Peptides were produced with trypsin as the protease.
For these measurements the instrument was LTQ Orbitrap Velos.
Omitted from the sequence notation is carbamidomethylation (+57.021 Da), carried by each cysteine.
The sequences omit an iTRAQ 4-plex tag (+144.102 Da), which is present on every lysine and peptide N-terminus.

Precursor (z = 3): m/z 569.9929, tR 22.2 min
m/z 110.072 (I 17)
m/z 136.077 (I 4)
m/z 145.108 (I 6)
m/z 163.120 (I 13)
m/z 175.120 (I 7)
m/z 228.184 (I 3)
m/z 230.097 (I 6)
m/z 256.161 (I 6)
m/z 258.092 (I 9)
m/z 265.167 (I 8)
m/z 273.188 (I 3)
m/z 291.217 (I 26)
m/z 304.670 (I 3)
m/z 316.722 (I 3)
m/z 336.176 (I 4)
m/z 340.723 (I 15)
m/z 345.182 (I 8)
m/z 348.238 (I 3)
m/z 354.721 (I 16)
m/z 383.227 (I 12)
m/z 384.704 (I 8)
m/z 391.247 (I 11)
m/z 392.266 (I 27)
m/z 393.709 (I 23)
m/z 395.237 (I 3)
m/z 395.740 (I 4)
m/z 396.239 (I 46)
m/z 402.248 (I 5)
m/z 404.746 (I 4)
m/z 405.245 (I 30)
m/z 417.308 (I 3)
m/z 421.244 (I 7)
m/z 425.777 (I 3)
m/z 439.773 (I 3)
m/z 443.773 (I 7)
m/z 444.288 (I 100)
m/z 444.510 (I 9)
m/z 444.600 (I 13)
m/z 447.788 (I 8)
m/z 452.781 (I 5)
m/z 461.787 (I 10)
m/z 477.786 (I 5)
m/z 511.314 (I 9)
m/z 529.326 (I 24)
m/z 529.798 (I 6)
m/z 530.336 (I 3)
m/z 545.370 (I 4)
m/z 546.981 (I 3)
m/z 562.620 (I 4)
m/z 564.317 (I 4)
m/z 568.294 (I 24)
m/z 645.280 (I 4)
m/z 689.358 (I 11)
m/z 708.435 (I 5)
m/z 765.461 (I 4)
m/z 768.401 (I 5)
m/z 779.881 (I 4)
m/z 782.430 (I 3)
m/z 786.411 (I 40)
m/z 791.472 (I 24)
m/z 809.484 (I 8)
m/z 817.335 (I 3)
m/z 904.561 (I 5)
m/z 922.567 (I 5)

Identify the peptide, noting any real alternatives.
KQYTIPCHTK
Probability: 99%
Other possibilities: none

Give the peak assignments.
y1: 291.217
y2: 392.266
y3: 529.326
y3++: 265.167
y4: 689.358
y4++: 345.182
y5: 786.411
y5++: 393.709
b1: 417.308
b2: 545.370
b2++: 273.188
b3: 708.435
b3++: 354.721
b4: 809.484
b4++: 405.245
b5: 922.567
b5++: 461.787
y3-H2O: 511.314
y3-H2O++: 256.161
y4-H2O++: 336.176
y5-H2O: 768.401
y5-H2O++: 384.704
b4-H2O: 791.472
b4-H2O++: 396.239
b5-H2O: 904.561
b5-H2O++: 452.781
p-NH3+++: 564.317
internal PC-CO: 230.097
internal PC: 258.092
Imm-H: 110.072
Imm-Y: 136.077
intact tag: 145.108
y3 M+1: 530.336

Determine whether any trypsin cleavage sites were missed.
It contains 1, located after K1.

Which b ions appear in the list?
b1, b2, b3, b4 and b5.

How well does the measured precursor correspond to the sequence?
m/z calculated: 569.9907. Resulting error: +3.8 ppm.